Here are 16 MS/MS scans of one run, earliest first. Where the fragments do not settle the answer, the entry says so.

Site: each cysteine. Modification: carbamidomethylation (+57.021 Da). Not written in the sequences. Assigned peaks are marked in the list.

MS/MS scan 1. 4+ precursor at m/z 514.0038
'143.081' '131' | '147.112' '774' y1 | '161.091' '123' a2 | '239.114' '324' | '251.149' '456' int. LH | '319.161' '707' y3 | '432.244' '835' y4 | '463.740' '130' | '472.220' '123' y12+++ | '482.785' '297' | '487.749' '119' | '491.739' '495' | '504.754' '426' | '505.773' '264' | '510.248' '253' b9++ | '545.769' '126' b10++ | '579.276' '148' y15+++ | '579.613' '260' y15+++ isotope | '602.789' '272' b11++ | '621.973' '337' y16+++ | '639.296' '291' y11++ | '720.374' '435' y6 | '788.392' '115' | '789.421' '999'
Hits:
1. STKLHAHDEANQCKIGDK picked at isotope +1 - 0.99
Share of listed intensity explained: 61%
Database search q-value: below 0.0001
From protein: Small ribosomal subunit protein uS17 (rpsQ, Q88QM6)
Species: Pseudomonas putida

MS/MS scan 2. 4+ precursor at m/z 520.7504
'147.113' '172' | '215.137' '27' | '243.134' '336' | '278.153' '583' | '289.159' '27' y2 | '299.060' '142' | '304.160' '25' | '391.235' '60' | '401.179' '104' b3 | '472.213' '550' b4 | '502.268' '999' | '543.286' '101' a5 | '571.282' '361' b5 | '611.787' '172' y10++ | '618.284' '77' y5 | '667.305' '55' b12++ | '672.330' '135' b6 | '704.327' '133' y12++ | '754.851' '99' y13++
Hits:
1. RDEAVTGQSEM(ox)LKAEENR picked at isotope +1 - 0.90
Share of listed intensity explained: 44%
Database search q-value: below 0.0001
From protein: Small ribosomal subunit protein bS6 (rpsF, Q88DE8)
Species: Pseudomonas putida

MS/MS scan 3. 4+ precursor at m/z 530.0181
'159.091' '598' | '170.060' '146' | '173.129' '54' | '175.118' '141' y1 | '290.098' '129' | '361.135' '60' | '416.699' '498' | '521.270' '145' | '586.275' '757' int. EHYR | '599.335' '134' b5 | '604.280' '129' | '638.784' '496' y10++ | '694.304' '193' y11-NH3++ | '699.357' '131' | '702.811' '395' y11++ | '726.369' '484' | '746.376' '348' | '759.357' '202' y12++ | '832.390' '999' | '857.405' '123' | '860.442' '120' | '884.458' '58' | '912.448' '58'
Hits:
1. KEELVIQSEHYRGEQDR picked at isotope +1 - 0.90
Share of listed intensity explained: 36%
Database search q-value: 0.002
From protein: Chromosome partitioning protein ParA (PP_0693, Q88Q05)
Species: Pseudomonas putida

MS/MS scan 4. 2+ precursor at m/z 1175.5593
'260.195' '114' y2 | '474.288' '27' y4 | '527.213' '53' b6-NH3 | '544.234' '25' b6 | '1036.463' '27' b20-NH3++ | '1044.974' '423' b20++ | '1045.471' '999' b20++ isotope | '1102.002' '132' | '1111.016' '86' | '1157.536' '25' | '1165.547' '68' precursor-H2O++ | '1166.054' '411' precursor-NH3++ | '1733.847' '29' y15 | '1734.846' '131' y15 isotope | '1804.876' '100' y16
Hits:
1. GSDANVAGTSNGKEWERDVDIK picked at isotope +2 - 0.60

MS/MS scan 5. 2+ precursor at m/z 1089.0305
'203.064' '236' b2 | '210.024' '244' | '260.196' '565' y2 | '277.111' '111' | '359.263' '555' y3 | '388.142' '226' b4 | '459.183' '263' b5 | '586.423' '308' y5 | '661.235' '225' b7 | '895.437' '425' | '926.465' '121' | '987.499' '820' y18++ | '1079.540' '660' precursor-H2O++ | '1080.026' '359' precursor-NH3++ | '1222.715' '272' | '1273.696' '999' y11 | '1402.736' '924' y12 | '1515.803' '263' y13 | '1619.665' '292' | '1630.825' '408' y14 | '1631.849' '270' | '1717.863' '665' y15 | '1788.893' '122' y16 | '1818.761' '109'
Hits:
1. SDGQASDLESEQEVDKVVLK picked at isotope +1 - 0.99
Share of listed intensity explained: 80%
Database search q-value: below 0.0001
From protein: Lipoprotein (PP_1146, Q88NQ9)
Species: Pseudomonas putida

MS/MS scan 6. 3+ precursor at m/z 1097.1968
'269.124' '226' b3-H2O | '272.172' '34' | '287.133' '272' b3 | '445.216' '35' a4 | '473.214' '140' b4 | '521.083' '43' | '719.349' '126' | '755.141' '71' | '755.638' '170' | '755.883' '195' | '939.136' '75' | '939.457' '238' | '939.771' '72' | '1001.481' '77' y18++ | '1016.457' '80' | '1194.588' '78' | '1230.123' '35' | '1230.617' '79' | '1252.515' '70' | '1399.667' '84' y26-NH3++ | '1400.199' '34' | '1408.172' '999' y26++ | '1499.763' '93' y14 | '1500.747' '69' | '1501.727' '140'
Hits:
1. ASQWPMEAGNTLHIHDGTGADSTLSLVWHR picked at isotope +2 - 0.60

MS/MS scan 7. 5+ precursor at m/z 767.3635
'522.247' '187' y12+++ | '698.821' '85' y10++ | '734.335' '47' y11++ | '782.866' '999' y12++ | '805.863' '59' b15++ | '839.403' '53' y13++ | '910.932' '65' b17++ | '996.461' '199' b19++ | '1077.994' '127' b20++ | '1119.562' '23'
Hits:
1. GVRPDMVTDQTSAHDPLNGYLPAGWTWEQYRDR picked at isotope +1 - 0.60

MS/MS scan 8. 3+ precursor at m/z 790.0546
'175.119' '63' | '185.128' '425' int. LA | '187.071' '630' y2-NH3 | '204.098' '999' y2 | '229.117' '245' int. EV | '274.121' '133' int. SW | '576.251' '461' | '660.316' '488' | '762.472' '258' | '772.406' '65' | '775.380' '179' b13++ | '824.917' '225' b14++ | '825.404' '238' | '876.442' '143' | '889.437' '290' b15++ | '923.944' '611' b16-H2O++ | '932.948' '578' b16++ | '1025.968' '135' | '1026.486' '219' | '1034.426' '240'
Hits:
1. LLKEWKAEYGSDEVESWLAN picked at isotope +1 - 0.90
Share of listed intensity explained: 65%
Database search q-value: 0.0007
From protein: Transcriptional regulator MvaT, P16 subunit (PP_3693, Q88GM8)
Species: Pseudomonas putida

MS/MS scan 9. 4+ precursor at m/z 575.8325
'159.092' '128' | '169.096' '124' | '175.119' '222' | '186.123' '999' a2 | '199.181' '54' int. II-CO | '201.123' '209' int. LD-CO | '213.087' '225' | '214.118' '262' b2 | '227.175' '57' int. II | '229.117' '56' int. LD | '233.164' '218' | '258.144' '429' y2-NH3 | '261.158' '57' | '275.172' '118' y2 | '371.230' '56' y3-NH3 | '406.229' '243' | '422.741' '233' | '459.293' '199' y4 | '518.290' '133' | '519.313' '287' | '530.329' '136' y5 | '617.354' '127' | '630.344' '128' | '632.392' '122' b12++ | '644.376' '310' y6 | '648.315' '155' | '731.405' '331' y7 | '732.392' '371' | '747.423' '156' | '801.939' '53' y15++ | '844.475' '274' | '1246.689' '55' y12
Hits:
1. NVSGIILLDKPLGFTSNAALQK picked at isotope +1 - 0.90
Share of listed intensity explained: 53%
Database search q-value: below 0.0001
From protein: tRNA pseudouridine synthase B (truB, A0A140FWQ8)
Species: Pseudomonas putida

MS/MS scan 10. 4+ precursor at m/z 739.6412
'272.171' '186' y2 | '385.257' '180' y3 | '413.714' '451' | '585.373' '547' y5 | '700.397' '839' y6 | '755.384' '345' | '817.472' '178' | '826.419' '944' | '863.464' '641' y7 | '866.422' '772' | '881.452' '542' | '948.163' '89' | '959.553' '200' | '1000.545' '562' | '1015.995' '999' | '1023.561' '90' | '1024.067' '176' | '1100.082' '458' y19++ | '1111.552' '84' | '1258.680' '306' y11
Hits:
1. LSLNNDVSAQLKEHFGPQLYDTVIPR picked at isotope +1 - 0.85
Share of listed intensity explained: 37%
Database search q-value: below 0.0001
From protein: Uncharacterized protein PP_0002 (PP_0002, P0A149)
Species: Pseudomonas putida

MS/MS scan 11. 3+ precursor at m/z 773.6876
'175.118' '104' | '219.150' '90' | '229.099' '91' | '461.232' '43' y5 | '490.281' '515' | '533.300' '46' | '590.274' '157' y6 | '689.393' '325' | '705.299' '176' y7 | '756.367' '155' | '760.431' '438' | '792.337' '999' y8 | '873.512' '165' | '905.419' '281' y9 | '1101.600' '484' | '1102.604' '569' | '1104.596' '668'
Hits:
1. WGSLYDALYGTDAISDEGGAEK picked at isotope +1 - 0.60

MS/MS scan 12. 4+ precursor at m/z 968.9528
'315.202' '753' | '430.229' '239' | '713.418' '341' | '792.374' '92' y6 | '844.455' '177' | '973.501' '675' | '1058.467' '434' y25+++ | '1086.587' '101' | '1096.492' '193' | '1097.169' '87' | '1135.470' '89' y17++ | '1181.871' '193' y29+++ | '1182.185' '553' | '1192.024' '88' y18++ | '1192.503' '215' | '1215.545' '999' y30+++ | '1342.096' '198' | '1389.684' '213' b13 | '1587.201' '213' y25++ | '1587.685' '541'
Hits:
1. LLTGAELPEHQAEVIEDQDWERSWMDNFQPMR picked at isotope +2 - 0.40
2. LLTADALPEHQAEVIEDQDWERSWMDNFQPMR picked at isotope +2 - 0.15

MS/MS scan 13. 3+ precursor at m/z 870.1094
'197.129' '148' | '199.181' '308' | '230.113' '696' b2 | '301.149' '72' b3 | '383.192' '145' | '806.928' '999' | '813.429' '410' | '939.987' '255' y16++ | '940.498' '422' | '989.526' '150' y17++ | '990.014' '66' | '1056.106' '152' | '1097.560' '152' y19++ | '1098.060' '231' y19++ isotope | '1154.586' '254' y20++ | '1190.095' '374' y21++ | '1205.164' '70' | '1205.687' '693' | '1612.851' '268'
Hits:
1. TQANN(deam)TVYTDLSVDELVKEALQR - 0.45

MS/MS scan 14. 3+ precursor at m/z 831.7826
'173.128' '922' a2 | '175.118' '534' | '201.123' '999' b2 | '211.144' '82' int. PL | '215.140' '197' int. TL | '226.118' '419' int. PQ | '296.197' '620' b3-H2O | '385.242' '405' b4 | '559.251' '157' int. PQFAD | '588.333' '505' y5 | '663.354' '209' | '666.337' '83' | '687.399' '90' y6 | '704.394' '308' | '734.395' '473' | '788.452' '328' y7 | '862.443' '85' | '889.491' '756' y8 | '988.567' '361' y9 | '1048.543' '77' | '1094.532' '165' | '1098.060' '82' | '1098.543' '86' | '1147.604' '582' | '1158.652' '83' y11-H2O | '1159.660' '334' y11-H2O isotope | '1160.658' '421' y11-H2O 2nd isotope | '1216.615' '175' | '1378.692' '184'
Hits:
1. VTLAPLYPQFADSTVTTVIEQAK picked at isotope +1 - 0.90
Share of listed intensity explained: 69%
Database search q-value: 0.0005
From protein: Ferrochelatase (hemH, Q88PV4)
Species: Pseudomonas putida

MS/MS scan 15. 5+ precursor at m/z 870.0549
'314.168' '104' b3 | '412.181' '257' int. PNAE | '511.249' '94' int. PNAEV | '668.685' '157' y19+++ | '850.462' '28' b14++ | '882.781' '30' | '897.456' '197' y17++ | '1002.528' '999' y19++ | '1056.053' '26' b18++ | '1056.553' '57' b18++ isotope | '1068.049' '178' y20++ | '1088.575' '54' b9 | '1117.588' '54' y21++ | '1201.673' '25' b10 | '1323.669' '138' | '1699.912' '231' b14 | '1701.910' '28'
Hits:
1. AELIPHLQWLQEQLPNAEVMPISAQQGHNLDALEAQIAK picked at isotope +2 - 0.50
2. AELIPHLQWLQEQLPN(deam)AEVMPISAQQGHNLDALEAQIAK picked at isotope +1 - 0.10

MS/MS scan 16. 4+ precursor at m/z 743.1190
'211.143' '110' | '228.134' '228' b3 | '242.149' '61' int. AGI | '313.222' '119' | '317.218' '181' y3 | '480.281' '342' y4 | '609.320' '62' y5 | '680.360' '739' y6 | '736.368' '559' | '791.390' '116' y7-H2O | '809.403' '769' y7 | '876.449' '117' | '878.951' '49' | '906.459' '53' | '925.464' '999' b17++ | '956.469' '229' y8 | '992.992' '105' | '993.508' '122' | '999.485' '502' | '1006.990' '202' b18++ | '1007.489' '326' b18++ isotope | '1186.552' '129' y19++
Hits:
1. VAGIAGKPYFVFHEAFDYFEAEYGLK picked at isotope +1 - 0.90
Share of listed intensity explained: 72%
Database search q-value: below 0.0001
From protein: High-affinity zinc uptake system protein ZnuA (PP_0120, Q88RK9)
Species: Pseudomonas putida

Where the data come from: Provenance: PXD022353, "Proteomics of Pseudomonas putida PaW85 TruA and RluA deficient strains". organism=Pseudomonas putida KT2440. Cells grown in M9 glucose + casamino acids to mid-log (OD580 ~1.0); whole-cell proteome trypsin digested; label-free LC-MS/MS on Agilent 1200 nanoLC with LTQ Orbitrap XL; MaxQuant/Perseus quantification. Experimental condition: strain: PaW85 (KT2440 isogenic); material: whole cells; genotype: wild type; medium: M9 glucose + casamino acids; time: mid-log phase. Digestion was done with trypsin. The peptides were measured on LTQ Orbitrap XL.